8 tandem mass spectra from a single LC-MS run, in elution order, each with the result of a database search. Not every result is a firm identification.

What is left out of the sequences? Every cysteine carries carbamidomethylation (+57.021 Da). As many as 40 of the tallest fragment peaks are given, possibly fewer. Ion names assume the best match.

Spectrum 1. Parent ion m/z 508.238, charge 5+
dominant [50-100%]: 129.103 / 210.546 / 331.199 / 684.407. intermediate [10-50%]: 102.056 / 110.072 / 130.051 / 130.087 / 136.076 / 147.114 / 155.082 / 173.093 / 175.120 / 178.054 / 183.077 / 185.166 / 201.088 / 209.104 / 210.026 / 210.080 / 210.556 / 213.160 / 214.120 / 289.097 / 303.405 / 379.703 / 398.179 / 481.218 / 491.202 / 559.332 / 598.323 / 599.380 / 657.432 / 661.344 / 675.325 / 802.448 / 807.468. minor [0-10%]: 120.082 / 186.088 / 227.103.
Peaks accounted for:
m/z 102.056: a1
m/z 110.072: immonium H
m/z 120.082: immonium F
m/z 129.103: y1-H2O
m/z 130.051: b1
m/z 130.087: y1-NH3
m/z 147.114: y1
m/z 173.093: a2
m/z 183.077: b2-H2O
m/z 201.088: b2
m/z 559.332: y5
Top candidate: [+42.0106]-SAEANPEMDKEHHESPFAANRK
Match confidence: 0.60
Not ruled out: another sequence or form (confidence 0.40)

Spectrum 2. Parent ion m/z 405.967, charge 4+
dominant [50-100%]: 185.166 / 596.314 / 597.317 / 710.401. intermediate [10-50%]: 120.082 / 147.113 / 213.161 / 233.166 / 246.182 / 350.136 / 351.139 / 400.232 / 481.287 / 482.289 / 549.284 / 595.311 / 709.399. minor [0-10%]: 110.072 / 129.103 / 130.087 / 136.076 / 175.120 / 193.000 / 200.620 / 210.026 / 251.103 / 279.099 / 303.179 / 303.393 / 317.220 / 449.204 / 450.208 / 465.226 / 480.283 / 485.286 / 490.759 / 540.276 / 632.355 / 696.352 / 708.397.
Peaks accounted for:
m/z 110.072: immonium H
m/z 120.082: immonium F
m/z 175.120: y1
m/z 200.620: y4++
m/z 303.179: y3
m/z 400.232: y4
m/z 540.276: b10++
m/z 596.314: y7-NH3
m/z 709.399: y8-NH3
Top candidate: HDFNRPAGIAAAPGAR
Match confidence: 0.90

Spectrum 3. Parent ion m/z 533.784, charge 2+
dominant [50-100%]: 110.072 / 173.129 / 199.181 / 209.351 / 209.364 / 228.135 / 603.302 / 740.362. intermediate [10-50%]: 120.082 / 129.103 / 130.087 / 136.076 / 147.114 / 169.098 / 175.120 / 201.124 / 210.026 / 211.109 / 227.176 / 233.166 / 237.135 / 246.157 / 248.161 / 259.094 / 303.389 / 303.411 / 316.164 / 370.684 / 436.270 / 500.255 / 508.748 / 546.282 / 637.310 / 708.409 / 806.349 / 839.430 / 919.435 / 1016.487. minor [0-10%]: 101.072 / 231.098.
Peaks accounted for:
m/z 110.072: immonium H
m/z 175.120: y1
m/z 211.109: b2-NH3
m/z 228.135: b2
m/z 246.157: y2
m/z 370.684: y6++
m/z 546.282: y4
m/z 603.302: y5
m/z 740.362: y6
m/z 839.430: y7
Top candidate: INVHGWNAR
Match confidence: 0.99

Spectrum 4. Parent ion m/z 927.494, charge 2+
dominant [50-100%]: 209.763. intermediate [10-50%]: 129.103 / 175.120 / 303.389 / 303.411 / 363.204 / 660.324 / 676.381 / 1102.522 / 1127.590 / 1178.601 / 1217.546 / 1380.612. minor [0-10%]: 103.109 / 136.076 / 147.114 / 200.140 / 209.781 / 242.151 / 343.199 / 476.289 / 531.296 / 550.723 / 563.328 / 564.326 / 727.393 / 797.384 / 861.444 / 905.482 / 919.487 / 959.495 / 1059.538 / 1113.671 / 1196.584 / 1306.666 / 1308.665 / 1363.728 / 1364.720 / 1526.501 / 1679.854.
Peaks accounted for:
m/z 136.076: immonium Y
m/z 175.120: y1
m/z 242.151: b2
m/z 343.199: b3
m/z 531.296: y4-NH3
m/z 676.381: y5
m/z 727.393: b6
m/z 959.495: y8
m/z 1127.590: y10
m/z 1178.601: b11
m/z 1306.666: b12
m/z 1363.728: y12-NH3
m/z 1364.720: y12-NH3 13C
m/z 1679.854: b15
Top candidate: LQTMPRPAPGEQPLYR
Match confidence: 0.90

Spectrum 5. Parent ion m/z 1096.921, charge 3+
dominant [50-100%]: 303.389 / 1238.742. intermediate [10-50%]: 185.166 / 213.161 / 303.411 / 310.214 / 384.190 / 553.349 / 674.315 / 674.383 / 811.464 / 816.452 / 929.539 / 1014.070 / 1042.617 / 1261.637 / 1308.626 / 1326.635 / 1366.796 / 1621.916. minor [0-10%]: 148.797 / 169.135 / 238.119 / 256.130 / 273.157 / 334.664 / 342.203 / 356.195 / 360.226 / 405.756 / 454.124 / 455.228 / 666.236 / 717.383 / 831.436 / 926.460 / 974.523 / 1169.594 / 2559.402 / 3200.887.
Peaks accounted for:
m/z 185.166: a2
m/z 213.161: b2
m/z 238.119: int SAP-H2O
m/z 256.130: int SAP
m/z 310.214: int PVL
m/z 342.203: b3
m/z 360.226: y3
m/z 384.190: int QSAP
m/z 717.383: y6
m/z 811.464: y15++
m/z 816.452: y7
m/z 926.460: b18++
m/z 929.539: y8
m/z 1042.617: y9
m/z 1238.742: y11
m/z 1366.796: y12
m/z 1621.916: y15
Top candidate: IVEPETGAKENVNQSAPSAQPVLIVEVENVK
Match confidence: 0.90

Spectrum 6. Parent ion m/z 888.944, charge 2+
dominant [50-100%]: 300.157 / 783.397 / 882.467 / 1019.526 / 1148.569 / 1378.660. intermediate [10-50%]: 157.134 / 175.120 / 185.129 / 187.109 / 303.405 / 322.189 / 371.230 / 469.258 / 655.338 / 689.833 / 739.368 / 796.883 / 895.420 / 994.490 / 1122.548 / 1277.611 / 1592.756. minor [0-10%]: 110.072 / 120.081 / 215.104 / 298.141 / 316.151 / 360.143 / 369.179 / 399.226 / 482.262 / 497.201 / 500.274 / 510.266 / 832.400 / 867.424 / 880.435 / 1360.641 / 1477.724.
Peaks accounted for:
m/z 110.072: immonium H
m/z 120.081: immonium F
m/z 157.134: a2
m/z 175.120: y1
m/z 185.129: b2
m/z 187.109: int DV-CO
m/z 215.104: int DV
m/z 298.141: int DVT-H2O
m/z 300.157: b3
m/z 316.151: int DVT
m/z 322.189: y2
m/z 360.143: int TEE
m/z 371.230: a4
m/z 399.226: b4
m/z 469.258: y3
m/z 482.262: b5-H2O
m/z 497.201: int TEEH
m/z 500.274: b5
m/z 510.266: y7++
m/z 655.338: y4
m/z 689.833: y10++
m/z 739.368: y11++
m/z 783.397: y5
m/z 796.883: y12++
m/z 832.400: y13++
m/z 867.424: a8
m/z 880.435: parent-NH3++
m/z 882.467: y6
m/z 895.420: b8
m/z 994.490: b9
m/z 1019.526: y7
m/z 1122.548: b10
m/z 1148.569: y8
m/z 1277.611: y9
m/z 1360.641: y10-H2O
m/z 1378.660: y10
m/z 1477.724: y11
m/z 1592.756: y12
Top candidate: LADVTEEHVQWFFR
Match confidence: 0.99

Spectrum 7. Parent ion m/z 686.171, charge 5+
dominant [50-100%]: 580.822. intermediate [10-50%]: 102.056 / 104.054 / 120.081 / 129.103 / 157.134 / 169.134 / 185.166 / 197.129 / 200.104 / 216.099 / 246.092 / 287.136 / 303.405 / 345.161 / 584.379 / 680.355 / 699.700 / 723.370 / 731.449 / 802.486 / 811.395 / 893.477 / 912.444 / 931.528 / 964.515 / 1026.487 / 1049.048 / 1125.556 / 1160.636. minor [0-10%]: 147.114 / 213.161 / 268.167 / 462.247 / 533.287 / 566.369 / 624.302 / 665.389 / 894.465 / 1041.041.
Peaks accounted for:
m/z 102.056: immonium E
m/z 120.081: immonium F
m/z 129.103: y1-H2O
m/z 147.114: y1
m/z 169.134: b3-H2O++
m/z 200.104: int GAA
m/z 216.099: int SGA
m/z 287.136: int SGAA
m/z 566.369: b6-H2O
m/z 584.379: b6
m/z 665.389: y5
m/z 680.355: y11-H2O++
m/z 699.700: y17+++
m/z 731.449: b7
m/z 802.486: b8
m/z 931.528: b9
m/z 1049.048: y17++
Top candidate: KLIAGTFAESGAAIPDEKLHNFSNHLIELYK
Match confidence: 0.60
Not ruled out: another sequence or form (confidence 0.40)
Likely also present: LVPVAGLVDSFQK [z=2] - b2 213.161, y5 624.302, y6 723.370, y8 893.477, y9 964.515, y11 1160.636

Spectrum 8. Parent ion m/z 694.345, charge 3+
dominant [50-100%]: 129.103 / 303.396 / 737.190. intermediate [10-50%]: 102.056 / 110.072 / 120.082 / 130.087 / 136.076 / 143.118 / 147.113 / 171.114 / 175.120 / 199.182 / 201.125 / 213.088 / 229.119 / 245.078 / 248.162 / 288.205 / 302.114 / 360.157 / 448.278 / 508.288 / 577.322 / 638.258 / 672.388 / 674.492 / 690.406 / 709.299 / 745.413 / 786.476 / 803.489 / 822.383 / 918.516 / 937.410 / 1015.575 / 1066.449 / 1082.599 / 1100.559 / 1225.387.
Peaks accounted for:
m/z 102.056: immonium E
m/z 110.072: immonium H
m/z 129.103: y1-H2O
m/z 130.087: y1-NH3
m/z 136.076: immonium Y
m/z 147.113: y1
m/z 201.125: int SL
m/z 213.088: int PD
m/z 229.119: int ID
m/z 245.078: int DE
m/z 248.162: y2
m/z 448.278: y4
m/z 508.288: y9++
m/z 577.322: y5
m/z 638.258: b5
m/z 672.388: y6-H2O
m/z 690.406: y6
m/z 709.299: b6
m/z 803.489: y7
m/z 822.383: b7
m/z 918.516: y8
m/z 937.410: b8
m/z 1015.575: y9
m/z 1066.449: b9
Top candidate: YSSHYAIDEPDILESLTK
Match confidence: 0.99

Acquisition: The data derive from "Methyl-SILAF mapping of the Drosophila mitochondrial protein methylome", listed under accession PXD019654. This one is from Drosophila melanogaster. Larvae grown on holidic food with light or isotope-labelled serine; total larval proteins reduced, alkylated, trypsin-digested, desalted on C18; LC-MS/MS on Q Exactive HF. Digest: trypsin. Fragmentation technique: HCD.